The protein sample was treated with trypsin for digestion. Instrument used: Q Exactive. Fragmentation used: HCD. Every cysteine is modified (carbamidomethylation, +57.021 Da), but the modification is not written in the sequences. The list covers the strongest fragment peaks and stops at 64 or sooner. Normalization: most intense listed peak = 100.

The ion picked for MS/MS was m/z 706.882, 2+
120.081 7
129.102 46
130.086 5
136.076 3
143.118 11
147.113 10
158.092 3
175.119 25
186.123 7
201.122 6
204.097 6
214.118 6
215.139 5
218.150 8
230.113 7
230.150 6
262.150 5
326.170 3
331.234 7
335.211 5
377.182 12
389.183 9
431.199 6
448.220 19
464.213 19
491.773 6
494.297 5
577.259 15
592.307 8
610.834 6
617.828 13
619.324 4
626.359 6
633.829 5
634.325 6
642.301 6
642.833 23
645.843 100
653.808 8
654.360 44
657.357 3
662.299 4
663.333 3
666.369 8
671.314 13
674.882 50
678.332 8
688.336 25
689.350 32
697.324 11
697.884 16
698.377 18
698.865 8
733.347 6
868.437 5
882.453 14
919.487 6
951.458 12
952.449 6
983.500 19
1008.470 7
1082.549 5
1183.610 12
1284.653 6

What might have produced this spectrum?
KTTVTGVEM[Oxidation]FRK
Match probability: 0.99

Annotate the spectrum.
precursor-CH4SO++ 674.882
y1-H2O 129.102
y11++ 642.833
y8 983.500
precursor-NH3++ 698.377
precursor-H2O++ 697.884
y7 882.453
y10 1183.610
y1 147.113
y10++ 592.307
immonium F 120.081
y11-NH3++ 634.325
y11 1284.653
b2 230.150
y11-CH4SO++ 610.834
y9 1082.549
b11++ 633.829
y1-NH3 130.086

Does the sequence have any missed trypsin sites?
Missed after K1 and R11; count 2.